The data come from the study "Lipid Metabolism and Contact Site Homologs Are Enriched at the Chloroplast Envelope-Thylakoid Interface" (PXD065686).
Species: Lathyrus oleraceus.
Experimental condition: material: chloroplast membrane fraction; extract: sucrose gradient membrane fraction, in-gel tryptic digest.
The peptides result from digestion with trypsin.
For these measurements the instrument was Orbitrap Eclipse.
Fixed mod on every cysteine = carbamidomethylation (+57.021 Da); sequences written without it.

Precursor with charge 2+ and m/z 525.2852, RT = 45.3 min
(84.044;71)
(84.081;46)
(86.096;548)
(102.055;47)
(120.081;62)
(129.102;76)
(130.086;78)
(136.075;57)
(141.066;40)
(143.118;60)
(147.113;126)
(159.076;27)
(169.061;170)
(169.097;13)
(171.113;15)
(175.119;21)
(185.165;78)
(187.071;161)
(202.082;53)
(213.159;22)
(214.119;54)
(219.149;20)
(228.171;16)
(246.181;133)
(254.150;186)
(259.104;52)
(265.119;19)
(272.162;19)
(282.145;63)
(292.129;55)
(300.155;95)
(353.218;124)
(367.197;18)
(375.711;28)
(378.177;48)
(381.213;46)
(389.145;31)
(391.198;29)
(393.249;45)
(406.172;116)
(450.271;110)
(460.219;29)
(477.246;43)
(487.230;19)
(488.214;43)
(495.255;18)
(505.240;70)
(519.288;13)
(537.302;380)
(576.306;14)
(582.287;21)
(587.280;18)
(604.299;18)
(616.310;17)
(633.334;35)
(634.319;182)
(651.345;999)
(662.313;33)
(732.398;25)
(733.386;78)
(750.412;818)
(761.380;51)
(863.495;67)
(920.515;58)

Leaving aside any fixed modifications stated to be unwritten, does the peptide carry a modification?
No, there is none to report.

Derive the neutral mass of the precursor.
A neutral mass of 1048.556 Da follows from (m/z − 1.00728) × 2.

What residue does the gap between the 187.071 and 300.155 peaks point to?
Between the peaks lies a gap of 113.084, matching leucine or isoleucine (L/I), for which the residue mass is 113.084.

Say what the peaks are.
y_1 +K	147.113
y_2 +V	246.181
y_3 +F	393.249
y_4 +G	450.271
y_5 +S	537.302
y_6 +N	651.345
y_7 +V	750.412
y_7^2	375.711
y_8 +I	863.495
y_9 +G	920.515
b_2 +EG	187.071
b_3 +I	300.155
y_1-18	129.102
y_1-17	130.086
y_2-18	228.171
y_5-18	519.288
y_6-18	633.334
y_6-17	634.319
y_7-18	732.398
y_7-17	733.386
y_7-17^2	367.197
b_2-18	169.061
b_3-18	282.145
b_4-18	381.213
b_5-18	495.255
b_6-18	582.287
a_1	102.055
a_2	159.076
a_3	272.162
int. GI-28	143.118
int. GI	171.113
int. IV-28	185.165
int. NS	202.082
int. IV	213.159
int. VN	214.119
int. NSG	259.104
int. SGF	292.129
int. SGFV	391.198
int. NSGF	406.172
Imm-E-18	84.044
Imm-K-17	84.081
Imm-L/I	86.096
Imm-F	120.081

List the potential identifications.
1. EGIVNSGFVK (99%)

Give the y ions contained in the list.
y1, y2, y3, y4, y5, y6, y7, y8 and y9.

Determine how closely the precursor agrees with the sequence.
Theoretical m/z 525.2849; mass error +0.5 ppm.